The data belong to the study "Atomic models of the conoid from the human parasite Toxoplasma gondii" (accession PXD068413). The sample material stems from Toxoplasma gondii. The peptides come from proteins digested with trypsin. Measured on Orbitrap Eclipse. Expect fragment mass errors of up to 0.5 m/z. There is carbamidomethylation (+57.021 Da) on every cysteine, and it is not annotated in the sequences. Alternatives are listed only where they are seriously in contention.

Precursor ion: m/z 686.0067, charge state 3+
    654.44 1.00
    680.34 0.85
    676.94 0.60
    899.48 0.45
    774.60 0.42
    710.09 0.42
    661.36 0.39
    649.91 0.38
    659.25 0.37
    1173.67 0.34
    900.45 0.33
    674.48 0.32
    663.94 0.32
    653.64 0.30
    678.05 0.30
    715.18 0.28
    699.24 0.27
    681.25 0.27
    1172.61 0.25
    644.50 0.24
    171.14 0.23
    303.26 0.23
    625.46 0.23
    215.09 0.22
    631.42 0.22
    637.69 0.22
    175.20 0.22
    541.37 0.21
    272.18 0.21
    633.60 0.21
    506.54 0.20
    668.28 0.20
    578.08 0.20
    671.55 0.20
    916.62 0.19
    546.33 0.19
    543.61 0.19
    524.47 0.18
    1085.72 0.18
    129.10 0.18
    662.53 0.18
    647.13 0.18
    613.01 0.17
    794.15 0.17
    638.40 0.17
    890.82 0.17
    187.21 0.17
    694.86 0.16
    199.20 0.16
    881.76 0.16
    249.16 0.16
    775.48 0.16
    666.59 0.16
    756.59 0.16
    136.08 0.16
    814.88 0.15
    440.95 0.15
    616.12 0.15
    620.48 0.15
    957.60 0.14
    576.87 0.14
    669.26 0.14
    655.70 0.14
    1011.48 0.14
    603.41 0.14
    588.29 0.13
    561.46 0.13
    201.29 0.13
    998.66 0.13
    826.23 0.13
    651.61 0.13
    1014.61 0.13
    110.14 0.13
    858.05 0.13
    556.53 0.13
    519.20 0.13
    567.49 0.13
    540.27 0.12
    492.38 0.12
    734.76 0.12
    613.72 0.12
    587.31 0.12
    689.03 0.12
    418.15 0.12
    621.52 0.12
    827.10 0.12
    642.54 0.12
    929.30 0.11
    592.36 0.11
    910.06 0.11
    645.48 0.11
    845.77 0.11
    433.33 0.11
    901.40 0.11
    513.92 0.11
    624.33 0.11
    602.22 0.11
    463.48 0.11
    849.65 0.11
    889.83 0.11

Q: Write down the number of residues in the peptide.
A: Length: 19 residues.

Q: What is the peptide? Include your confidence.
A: QANDRPEAEASLLDKDAGR
Reliability: 85%
Competing matches: AEAGVEPQSRGAQTQKDAGR, probability 10%
More than one peptide fits the precursor and some of the fragments.

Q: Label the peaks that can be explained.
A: 175.20 is y1, 303.26 is y3, 418.15 is y4, 506.54 is b9^2, 546.33 is y5, 661.36 is y6, 662.53 is y6+i, 680.34 is precursor-H2O^3, 774.60 is y7, 775.48 is y7+i, 929.30 is y17^2, 1011.48 is b9

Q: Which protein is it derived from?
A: Rhoptry protein ROP14 (ROP14, A0A125YXB1), residues 414 to 432.

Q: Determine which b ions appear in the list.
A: b9.

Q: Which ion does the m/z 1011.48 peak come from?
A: m/z 1011.48 is labelled b9, which refers to the first 9 residues (QANDRPEAE), charge 1+.

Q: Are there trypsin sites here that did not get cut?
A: 1, located after K15.